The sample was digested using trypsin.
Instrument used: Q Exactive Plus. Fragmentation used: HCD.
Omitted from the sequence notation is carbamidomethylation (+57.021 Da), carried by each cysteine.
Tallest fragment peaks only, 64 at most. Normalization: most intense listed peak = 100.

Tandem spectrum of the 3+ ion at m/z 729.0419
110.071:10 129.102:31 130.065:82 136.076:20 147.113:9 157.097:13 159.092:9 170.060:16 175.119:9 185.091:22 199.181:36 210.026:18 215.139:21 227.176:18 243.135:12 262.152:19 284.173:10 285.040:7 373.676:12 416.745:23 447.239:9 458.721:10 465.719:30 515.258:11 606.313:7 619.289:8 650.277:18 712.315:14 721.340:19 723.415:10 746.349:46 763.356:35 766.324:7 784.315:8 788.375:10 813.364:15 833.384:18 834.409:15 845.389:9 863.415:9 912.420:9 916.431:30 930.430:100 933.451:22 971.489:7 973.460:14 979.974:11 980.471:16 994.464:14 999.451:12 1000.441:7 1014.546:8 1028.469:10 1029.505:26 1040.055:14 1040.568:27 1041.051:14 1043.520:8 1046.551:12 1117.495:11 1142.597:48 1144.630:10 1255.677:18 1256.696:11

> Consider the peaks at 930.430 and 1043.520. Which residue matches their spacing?
Gap 113.090: leucine or isoleucine (L/I), residue mass 113.084.

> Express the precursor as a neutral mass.
The m/z less the proton mass (1.00728), all multiplied by 3, is 2184.104 Da.

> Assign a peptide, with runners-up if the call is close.
LLPYHVYQGALPSPSDYHK [confident, 99%]

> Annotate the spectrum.
imm(H)	110.071
y(1)-H2O	129.102
imm(Y)	136.076
y(1)	147.113
a(2)	199.181
b(2)	227.176
y(2)	284.173
y(6)²⁺	373.676
y(3)	447.239
y(8)²⁺	465.719
b(6)	723.415
y(6)	746.349
internal-PYHVYQ	788.375
y(7)	833.384
y(8)-H2O	912.420
y(8)	930.430
y(17)²⁺	979.974
y(17)²⁺ M+1	980.471
b(8)	1014.546
y(9)	1043.520
b(10)	1142.597
b(11)	1255.677

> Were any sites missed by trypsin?
No site was missed.

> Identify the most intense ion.
Ion: y(8). m/z: 930.430. Corresponds to the last 8 residues (PSPSDYHK), charge 1+.

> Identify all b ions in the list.
b2, b6, b8, b10 and b11.

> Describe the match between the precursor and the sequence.
The calculated m/z is 729.0407, so the error is +1.6 ppm.